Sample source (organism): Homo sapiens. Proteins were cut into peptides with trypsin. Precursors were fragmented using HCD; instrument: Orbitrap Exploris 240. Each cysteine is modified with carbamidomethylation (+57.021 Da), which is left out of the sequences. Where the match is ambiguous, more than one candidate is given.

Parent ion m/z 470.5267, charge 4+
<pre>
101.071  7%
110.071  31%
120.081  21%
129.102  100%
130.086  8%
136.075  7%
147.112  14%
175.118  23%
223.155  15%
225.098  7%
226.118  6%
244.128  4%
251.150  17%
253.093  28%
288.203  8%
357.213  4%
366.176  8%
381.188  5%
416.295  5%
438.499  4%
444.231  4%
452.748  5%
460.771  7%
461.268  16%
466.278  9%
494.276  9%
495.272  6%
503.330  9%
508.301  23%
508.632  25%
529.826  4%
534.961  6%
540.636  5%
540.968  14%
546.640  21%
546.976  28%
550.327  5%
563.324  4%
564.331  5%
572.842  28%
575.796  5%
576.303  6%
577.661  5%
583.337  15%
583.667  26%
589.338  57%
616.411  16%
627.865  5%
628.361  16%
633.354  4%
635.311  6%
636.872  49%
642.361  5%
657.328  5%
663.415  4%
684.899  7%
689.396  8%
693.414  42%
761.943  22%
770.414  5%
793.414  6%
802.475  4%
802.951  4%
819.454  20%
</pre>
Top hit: IKDHLQSGRLDLSKLR
Confidence: very high, 99%
Close rivals: nothing close
Elemental formula: C81H143N27O24 | Share of listed intensity explained: 62% | Cleavages seen: 11 of 15 | Taxon: Homo sapiens
Annotated peaks: 101.071: imm Q; 110.071: imm H; 175.118: y(1); 223.155: int HL-CO; 225.098: int DH-CO; 244.128: int KD; 251.150: int HL; 253.093: int DH; 288.203: y(2); 357.213: b(3); 366.176: int DHL; 381.188: int KDH; 416.295: y(3); 466.278: a(4); 494.276: b(4); 503.330: y(4); 508.301: y(13)^3+; 508.632: y(13)^3+ M+1; 546.640: y(14)^3+; 546.976: y(14)^3+ M+1; 564.331: y(10)-NH3^2+; 572.842: y(10)^2+; 589.338: y(15)^3+; 616.411: y(5); 627.865: y(11)-H2O^2+; 628.361: y(11)-NH3^2+; 636.872: y(11)^2+; 684.899: y(12)-NH3^2+; 693.414: y(12)^2+; 761.943: y(13)^2+; 819.454: y(14)^2+